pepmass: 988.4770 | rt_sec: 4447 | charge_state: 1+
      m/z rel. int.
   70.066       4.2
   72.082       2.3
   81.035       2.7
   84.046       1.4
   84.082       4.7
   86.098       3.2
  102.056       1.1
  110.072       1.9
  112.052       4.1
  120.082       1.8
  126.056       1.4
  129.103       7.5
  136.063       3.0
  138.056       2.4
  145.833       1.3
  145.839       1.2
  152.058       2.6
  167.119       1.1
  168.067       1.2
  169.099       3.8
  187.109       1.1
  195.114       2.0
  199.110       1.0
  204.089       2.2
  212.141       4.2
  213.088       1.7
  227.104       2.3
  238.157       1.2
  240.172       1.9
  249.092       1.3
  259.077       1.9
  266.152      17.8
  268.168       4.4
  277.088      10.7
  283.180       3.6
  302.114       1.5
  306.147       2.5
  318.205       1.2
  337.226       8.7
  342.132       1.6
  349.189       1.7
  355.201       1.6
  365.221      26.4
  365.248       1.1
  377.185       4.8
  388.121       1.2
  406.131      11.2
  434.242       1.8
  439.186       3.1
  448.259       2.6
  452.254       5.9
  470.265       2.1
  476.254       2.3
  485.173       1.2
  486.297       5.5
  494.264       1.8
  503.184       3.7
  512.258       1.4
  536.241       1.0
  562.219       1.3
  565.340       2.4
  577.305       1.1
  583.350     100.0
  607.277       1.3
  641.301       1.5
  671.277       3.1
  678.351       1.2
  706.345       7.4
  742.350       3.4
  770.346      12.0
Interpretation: M(ox)EEPPAVSL
Probability: 0.99
Modified residues: oxidation on M1
Elemental formula: C42H69N9O16S
Intensity explained: 74%
Cleavages seen: 5 of 8
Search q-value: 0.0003
Order taken from the database: M1-E2, P5-A6, S8-L9
Peak labels:
- 70.07: P immonium
- 72.08: V immonium
- 84.05: E-H2O immonium
- 86.10: L/I immonium
- 102.06: E immonium
- 167.12: int. PP-CO
- 169.10: int. PA
- 187.11: int. VS
- 195.11: int. PP
- 199.11: int. EP-CO
- 213.09: b2-CH4SO
- 227.10: int. EP
- 249.09: a2
- 266.15: int. PPA
- 268.17: int. PAV
- 277.09: b2
- 318.21: y3
- 342.13: b3-CH4SO
- 355.20: int. PAVS
- 365.22: int. PPAV
- 406.13: b3
- 439.19: b4-CH4SO
- 452.25: int. PPAVS
- 485.17: b4-H2O
- 486.30: y5
- 503.18: b4
- 536.24: b5-CH4SO
- 565.34: y6-H2O
- 583.35: y6
- 607.28: b6-CH4SO
- 671.28: b6
- 706.35: b7-CH4SO
- 742.35: a7
- 770.35: b7

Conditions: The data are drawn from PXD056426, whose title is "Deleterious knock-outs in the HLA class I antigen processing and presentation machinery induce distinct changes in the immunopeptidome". The sample material stems from Homo sapiens. Sample details: strain: HAP1; material: cultured cells; extract: HLA class I immunopeptides (W6/32 immunoprecipitation). These peptides were analyzed without prior protease digestion. The mass spectrometer used was Q Exactive HF, with HCD as the fragmentation method.